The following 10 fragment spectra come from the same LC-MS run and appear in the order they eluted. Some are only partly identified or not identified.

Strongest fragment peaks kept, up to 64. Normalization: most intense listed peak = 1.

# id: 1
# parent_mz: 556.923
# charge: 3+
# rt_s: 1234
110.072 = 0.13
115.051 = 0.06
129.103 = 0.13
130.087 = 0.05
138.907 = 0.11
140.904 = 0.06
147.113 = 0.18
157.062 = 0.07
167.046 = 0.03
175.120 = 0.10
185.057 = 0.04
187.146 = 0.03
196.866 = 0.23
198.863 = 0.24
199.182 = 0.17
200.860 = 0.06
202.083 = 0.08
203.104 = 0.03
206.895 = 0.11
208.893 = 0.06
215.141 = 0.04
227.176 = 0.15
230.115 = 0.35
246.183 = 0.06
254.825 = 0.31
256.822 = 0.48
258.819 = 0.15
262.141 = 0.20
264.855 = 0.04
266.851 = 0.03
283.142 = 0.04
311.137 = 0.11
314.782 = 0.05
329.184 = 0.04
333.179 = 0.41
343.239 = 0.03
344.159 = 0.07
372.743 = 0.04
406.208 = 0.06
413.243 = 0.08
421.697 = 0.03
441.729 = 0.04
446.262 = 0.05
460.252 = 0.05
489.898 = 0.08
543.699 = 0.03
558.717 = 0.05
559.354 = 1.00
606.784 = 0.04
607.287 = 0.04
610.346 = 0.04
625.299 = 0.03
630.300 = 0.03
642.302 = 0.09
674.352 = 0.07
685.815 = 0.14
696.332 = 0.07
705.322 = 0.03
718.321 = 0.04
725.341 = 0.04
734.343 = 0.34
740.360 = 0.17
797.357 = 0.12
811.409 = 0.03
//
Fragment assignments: {"175.120": "y1", "610.346": "y5", "606.784": "y10(2+)", "642.302": "y11(2+)", "685.815": "y12(2+)", "734.343": "y13(2+)", "489.898": "y13(3+)", "202.083": "b2", "558.717": "b11(2+)", "725.341": "y13-H2O(2+)", "185.057": "b2-NH3", "110.072": "immonium H", "607.287": "y10(2+) 13C"}
Peptide call: SNPSAHNAEEGHQLR plus a sodium ion in place of a proton (+21.982 Da), site not determined
Chance of being right: 0.40

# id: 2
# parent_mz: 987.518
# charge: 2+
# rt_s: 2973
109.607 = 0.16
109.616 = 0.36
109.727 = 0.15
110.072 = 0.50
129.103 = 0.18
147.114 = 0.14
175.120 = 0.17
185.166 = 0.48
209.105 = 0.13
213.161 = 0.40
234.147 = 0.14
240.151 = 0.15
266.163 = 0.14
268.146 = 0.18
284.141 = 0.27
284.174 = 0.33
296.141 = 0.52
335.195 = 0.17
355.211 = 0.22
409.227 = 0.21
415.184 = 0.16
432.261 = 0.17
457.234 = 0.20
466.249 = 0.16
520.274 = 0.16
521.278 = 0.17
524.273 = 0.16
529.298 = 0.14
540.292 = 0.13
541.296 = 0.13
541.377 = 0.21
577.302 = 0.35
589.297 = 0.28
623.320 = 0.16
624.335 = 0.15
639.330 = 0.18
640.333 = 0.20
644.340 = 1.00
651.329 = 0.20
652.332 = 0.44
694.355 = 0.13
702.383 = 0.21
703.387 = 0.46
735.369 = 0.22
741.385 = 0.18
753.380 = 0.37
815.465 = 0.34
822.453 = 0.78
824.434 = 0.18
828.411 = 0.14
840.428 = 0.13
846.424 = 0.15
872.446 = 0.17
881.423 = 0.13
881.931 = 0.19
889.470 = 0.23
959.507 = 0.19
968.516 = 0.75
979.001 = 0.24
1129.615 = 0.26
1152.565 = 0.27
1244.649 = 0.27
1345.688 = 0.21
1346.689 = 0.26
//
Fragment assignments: {"147.114": "y1", "284.174": "y2", "355.211": "y3", "822.453": "y7", "959.507": "y8", "1129.615": "y10", "1244.649": "y11", "1345.688": "y12", "881.423": "y16(2+)", "213.161": "b2", "457.234": "b4", "1152.565": "b11", "129.103": "y1-H2O", "266.163": "y2-H2O", "185.166": "a2", "979.001": "p-NH3(2+)", "415.184": "internal VEDA", "110.072": "immonium H", "881.931": "y16(2+) 13C", "1346.689": "y12 13C"}
Peptide call: IVEDATTN[+0.9840]GLHPQEIAHK
Chance of being right: 0.90

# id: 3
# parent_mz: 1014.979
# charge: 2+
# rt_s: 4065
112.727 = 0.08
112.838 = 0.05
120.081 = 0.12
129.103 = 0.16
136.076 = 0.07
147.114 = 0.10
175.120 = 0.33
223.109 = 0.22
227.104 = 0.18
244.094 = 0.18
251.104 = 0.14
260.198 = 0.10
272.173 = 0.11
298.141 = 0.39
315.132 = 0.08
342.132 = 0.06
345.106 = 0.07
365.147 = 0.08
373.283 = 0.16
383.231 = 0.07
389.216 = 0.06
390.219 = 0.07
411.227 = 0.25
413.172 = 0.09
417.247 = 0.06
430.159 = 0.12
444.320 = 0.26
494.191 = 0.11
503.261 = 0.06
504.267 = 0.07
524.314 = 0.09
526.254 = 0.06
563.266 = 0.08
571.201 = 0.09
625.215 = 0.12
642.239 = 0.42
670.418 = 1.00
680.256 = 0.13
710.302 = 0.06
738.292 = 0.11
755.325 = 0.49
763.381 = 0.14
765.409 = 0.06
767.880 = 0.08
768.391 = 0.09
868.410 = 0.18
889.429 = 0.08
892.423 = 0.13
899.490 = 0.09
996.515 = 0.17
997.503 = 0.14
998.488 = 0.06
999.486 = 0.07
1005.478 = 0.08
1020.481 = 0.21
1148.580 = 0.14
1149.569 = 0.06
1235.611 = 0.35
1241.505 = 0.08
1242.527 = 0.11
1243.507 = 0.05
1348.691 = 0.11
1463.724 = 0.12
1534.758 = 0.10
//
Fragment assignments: {"175.120": "y1", "563.266": "y4", "763.381": "y6", "892.423": "y7", "1020.481": "y8", "1148.580": "y9", "1235.611": "y10", "1348.691": "y11", "1463.724": "y12", "1534.758": "y13", "767.880": "y13(2+)", "889.429": "y15(2+)", "251.104": "b2", "365.147": "b3", "494.191": "b4", "680.256": "b6", "223.109": "a2", "1005.478": "p-H2O(2+)", "315.132": "internal NEA", "430.159": "internal NEAD", "136.076": "immonium Y"}
Peptide call: SYNEADISKQESLC[+57.0215]LDR at M+1
Chance of being right: 0.99

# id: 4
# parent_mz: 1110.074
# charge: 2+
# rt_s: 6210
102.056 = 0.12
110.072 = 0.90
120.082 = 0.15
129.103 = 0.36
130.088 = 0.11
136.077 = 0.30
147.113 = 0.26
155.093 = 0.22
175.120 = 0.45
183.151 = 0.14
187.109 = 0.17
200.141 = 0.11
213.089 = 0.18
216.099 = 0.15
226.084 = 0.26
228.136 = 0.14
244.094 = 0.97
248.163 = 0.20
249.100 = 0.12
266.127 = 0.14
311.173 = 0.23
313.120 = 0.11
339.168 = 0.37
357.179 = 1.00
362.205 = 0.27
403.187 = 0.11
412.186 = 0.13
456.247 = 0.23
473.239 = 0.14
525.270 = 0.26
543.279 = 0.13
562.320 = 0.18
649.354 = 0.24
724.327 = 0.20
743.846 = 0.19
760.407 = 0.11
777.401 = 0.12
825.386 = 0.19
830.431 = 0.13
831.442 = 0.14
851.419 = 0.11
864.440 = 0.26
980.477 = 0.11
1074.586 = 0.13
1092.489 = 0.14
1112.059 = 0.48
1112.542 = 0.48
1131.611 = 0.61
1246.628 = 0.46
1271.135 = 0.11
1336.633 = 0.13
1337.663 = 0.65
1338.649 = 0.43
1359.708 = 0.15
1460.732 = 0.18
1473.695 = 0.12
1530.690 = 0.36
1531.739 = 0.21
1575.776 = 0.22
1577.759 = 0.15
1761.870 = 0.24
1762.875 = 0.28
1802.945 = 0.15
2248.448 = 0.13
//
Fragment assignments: {"147.113": "y1", "248.163": "y2", "362.205": "y3", "562.320": "y5", "649.354": "y6", "777.401": "y7", "864.440": "y8", "1074.586": "y10", "1131.611": "y11", "1246.628": "y12", "1359.708": "y13", "1575.776": "y15", "1761.870": "y17", "244.094": "b2", "357.179": "b3", "456.247": "b4", "543.279": "b5", "129.103": "y1-H2O", "130.088": "y1-NH3", "226.084": "b2-H2O", "339.168": "b3-H2O", "525.270": "b5-H2O", "102.056": "a1", "216.099": "a2", "187.109": "internal VS", "200.141": "internal NL-CO", "228.136": "internal NL", "403.187": "internal SVDT", "1762.875": "y17 13C"}
Peptide call: ENLVSVDTIDGPISQSSINTK at M+2
Chance of being right: 0.99

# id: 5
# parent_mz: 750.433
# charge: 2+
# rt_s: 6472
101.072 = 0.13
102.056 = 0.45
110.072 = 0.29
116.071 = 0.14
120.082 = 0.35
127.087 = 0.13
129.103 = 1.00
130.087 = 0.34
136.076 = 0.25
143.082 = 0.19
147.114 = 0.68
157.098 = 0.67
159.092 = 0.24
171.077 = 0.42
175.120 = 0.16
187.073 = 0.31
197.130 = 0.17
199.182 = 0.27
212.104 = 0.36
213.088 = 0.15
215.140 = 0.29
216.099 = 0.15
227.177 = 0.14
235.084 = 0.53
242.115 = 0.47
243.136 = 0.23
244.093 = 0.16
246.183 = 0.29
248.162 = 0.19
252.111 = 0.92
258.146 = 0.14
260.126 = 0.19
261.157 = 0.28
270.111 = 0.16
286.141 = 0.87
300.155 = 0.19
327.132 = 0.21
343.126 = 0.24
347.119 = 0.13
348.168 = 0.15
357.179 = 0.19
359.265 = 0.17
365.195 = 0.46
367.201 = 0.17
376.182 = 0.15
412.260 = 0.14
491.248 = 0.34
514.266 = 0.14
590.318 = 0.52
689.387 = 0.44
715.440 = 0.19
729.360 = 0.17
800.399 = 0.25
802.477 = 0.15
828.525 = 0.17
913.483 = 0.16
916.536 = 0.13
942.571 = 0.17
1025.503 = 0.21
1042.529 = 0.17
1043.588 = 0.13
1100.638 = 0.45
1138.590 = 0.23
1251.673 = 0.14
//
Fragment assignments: {"147.114": "y1", "246.183": "y2", "359.265": "y3", "715.440": "y6", "828.525": "y7", "942.571": "y8", "1100.638": "y10", "157.098": "b2", "286.141": "b3", "130.087": "y1-NH3", "129.103": "a2", "258.146": "a3", "300.155": "internal GEL", "357.179": "internal LQD", "101.072": "immonium Q", "102.056": "immonium E"}
Peptide call: VGELGTNLQDIIVK at M+1
Chance of being right: 0.99

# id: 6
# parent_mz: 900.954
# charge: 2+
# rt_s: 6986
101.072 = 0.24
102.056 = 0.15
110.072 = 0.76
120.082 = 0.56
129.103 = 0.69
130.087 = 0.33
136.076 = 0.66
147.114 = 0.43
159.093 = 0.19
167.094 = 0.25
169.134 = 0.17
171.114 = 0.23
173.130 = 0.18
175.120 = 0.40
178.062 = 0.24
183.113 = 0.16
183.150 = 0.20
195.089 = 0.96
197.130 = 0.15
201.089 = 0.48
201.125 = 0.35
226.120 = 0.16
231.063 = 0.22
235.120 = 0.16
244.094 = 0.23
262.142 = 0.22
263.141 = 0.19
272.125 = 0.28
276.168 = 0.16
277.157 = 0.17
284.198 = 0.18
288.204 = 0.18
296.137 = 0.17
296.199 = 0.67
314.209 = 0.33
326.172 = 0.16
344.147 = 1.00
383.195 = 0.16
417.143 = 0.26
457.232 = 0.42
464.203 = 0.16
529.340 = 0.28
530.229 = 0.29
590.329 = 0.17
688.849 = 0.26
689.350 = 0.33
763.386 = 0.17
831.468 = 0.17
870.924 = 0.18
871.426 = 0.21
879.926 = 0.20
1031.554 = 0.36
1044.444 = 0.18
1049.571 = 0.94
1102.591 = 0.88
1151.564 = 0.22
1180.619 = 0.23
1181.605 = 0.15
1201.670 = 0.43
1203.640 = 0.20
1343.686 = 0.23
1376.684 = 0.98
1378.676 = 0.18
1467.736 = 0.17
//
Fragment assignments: {"147.114": "y1", "1049.571": "y11", "1180.619": "y12", "1343.686": "y13", "231.063": "b2", "344.147": "b3", "457.232": "b4", "129.103": "y1-H2O", "130.087": "y1-NH3", "1031.554": "y11-H2O", "136.076": "immonium Y"}
Peptide call: DDIIYMPVSGYTGAGLK at M+1
Chance of being right: 0.90

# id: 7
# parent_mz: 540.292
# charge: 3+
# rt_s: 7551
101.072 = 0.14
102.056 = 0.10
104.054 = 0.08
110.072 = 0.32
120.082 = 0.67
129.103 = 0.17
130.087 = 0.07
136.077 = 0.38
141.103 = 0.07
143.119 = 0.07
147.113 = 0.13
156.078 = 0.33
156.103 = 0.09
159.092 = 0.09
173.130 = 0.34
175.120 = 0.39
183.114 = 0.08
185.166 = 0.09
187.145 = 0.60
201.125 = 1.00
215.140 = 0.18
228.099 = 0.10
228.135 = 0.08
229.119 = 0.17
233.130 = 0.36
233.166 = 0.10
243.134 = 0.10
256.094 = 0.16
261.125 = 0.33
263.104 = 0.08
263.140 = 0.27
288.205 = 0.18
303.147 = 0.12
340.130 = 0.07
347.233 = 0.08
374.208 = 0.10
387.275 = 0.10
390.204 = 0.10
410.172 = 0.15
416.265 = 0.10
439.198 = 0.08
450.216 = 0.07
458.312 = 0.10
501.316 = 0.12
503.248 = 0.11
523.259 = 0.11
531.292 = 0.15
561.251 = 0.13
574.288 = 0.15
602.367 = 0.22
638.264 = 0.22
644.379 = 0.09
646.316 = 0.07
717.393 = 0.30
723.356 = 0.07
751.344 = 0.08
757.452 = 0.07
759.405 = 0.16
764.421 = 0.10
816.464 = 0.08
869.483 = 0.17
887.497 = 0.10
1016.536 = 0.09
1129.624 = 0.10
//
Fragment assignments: {"175.120": "y1", "288.205": "y2", "387.275": "y3", "501.316": "y4", "602.367": "y5", "717.393": "y6", "816.464": "y7", "887.497": "y8", "1016.536": "y9", "1129.624": "y10", "229.119": "b2", "869.483": "y8-H2O", "201.125": "a2", "374.208": "internal IPY", "574.288": "internal PYLEA", "102.056": "immonium E", "136.077": "immonium Y"}
Peptide call: DIPYLEAVDTNVIR at M+1
Chance of being right: 0.99

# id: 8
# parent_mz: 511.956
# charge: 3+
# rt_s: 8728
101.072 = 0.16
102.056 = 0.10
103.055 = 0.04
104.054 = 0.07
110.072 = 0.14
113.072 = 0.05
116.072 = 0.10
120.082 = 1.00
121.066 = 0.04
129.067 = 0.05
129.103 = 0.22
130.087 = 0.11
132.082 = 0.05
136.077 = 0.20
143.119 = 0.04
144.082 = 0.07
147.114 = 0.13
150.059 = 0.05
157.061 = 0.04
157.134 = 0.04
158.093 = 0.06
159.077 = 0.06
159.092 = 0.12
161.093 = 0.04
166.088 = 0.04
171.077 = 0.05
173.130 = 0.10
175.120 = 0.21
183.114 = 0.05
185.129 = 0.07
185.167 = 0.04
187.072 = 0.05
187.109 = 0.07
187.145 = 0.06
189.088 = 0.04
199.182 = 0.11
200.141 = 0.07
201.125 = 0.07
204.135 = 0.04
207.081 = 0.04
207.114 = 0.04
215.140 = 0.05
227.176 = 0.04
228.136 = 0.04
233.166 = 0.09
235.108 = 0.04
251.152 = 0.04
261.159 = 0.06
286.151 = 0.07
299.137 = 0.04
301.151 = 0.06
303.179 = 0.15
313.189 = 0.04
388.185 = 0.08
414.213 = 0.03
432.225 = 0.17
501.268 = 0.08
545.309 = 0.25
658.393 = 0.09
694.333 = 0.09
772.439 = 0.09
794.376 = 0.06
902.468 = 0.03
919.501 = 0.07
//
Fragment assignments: {"175.120": "y1", "303.179": "y2", "432.225": "y3", "545.309": "y4", "658.393": "y5", "772.439": "y6", "919.501": "y7", "189.088": "b2", "388.185": "b4", "501.268": "b5", "158.093": "y1-NH3", "286.151": "y2-NH3", "414.213": "y3-H2O", "902.468": "y7-NH3", "171.077": "b2-H2O", "299.137": "b3-H2O", "161.093": "a2", "157.134": "internal AL-CO", "185.129": "internal AL", "199.182": "internal LL-CO", "200.141": "internal NL-CO", "227.176": "internal LL", "228.136": "internal NL", "233.166": "internal LF-CO", "261.159": "internal LF", "301.151": "internal TQA", "313.189": "internal QAL", "101.072": "immonium Q", "102.056": "immonium E", "120.082": "immonium F"}
Peptide call: STQALLFNLLEQR at M+1
Chance of being right: 0.99

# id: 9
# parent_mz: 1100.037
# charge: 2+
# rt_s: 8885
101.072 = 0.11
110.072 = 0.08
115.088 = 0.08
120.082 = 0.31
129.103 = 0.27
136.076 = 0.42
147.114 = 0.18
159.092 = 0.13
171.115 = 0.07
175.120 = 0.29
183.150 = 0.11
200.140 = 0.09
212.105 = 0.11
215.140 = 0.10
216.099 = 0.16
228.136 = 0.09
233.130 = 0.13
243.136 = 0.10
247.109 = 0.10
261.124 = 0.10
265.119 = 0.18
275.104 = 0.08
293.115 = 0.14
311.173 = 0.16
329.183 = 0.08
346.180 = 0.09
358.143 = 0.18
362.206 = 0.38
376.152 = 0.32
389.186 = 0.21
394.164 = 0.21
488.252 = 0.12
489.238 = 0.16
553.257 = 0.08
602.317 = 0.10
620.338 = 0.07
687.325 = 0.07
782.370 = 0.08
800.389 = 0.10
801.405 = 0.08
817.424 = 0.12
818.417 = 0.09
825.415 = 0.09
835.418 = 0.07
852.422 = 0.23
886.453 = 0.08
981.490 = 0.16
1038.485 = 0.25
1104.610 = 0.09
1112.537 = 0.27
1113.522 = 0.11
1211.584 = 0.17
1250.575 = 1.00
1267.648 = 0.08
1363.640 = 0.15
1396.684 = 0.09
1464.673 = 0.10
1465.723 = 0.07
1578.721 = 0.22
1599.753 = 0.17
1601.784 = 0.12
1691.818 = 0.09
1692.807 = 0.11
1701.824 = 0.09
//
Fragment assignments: {"175.120": "y1", "852.422": "y7", "1038.485": "y9", "1250.575": "y11", "1363.640": "y12", "1464.673": "y13", "1578.721": "y14", "1691.818": "y15", "293.115": "b2", "394.164": "b3", "620.338": "b5", "835.418": "b7", "275.104": "b2-H2O", "376.152": "b3-H2O", "489.238": "b4-H2O", "602.317": "b5-H2O", "817.424": "b7-H2O", "265.119": "a2", "200.140": "internal LN-CO", "215.140": "internal TI", "216.099": "internal NT", "228.136": "internal LN", "311.173": "internal LNT-H2O", "329.183": "internal LNT", "120.082": "immonium F", "136.076": "immonium Y", "1692.807": "y15 13C"}
Peptide call: EYTILNTIPDADSFLNTDR at M+1
Chance of being right: 0.99

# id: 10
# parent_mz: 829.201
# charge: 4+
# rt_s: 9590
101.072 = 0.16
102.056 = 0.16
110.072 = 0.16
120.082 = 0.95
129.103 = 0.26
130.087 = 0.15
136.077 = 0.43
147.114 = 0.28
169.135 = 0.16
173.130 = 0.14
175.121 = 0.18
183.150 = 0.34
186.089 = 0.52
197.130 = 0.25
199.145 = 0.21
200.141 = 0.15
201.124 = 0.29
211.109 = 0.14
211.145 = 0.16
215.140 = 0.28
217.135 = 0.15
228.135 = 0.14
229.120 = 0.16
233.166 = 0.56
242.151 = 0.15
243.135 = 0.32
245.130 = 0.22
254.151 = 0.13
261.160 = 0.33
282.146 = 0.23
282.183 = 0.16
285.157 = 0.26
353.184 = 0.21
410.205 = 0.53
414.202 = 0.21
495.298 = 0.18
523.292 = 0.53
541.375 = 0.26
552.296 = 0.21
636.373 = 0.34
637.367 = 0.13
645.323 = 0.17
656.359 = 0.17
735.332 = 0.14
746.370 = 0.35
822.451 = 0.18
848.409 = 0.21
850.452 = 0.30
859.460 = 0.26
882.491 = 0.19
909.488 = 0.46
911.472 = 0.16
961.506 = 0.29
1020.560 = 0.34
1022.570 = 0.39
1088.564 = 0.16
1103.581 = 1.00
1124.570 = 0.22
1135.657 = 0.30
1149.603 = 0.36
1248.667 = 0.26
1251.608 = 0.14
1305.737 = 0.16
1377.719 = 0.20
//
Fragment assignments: no assignments
Peptide call: none found

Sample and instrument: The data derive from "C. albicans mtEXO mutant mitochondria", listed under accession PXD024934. The sample was taken from Candida albicans. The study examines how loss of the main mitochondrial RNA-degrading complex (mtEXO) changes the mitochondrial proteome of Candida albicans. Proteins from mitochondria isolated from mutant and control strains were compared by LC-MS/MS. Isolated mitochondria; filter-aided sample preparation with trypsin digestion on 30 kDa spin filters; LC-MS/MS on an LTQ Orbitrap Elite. Experimental condition: material: isolated mitochondria; extract: FASP trypsin digest. Protein digestion was performed with trypsin. Peptides were fragmented with HCD and the spectra were recorded on LTQ Orbitrap Elite.